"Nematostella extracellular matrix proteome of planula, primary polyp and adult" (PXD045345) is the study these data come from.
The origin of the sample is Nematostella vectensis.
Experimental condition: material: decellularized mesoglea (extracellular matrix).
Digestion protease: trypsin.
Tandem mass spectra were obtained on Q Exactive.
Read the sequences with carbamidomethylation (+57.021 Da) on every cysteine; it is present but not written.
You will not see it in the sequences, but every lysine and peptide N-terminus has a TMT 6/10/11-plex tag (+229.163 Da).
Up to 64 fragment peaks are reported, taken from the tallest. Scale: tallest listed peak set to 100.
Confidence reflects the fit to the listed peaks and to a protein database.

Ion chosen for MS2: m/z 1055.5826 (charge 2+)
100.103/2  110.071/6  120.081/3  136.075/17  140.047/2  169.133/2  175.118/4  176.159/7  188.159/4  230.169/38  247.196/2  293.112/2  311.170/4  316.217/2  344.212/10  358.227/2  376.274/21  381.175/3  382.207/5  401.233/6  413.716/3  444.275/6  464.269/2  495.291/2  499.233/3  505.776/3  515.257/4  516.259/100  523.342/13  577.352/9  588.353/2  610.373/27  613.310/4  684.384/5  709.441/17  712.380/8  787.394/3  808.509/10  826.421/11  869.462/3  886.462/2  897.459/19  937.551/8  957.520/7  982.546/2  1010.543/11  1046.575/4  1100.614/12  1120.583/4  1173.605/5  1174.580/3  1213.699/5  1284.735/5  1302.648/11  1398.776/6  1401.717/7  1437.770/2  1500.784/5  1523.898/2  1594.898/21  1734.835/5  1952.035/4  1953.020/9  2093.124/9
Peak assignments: b3 = 516.26, tag ion = 230.17, y3 = 610.37, y12 = 1594.90, y1 = 376.27, b7 = 897.46, Imm-Y = 136.08, y4 = 709.44, y2 = 523.34, y7 = 1100.61, b8 = 1010.54, b6 = 826.42, b10 = 1302.65, b1 = 344.21, y5 = 808.51, y6 = 937.55, b5 = 712.38, b11 = 1401.72, b2 = 401.23, y10 = 1398.78, b9 = 1173.61, y8 = 1213.70, y9 = 1284.74, a5 = 684.38, internal PVNA = 382.21, b12 = 1500.78, parent-H2O++ = 1046.58, internal PVN = 311.17, b4 = 613.31, b3-NH3 = 499.23, a7 = 869.46, Imm-F = 120.08, a1 = 316.22, internal PVNAL = 495.29, a8 = 982.55, internal YE = 293.11
Leading candidate: NGDPVNALYEVVSFK
Posterior probability: 0.99
Mods: only the fixed ones | Molecular formula: C91[13C]8H154N20[15N]2O28 | Calculated mass: 2109.1512 Da | Precursor error: -0.3 ppm | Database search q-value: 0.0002 | Organism: Nematostella vectensis | Order not shown by the fragments: none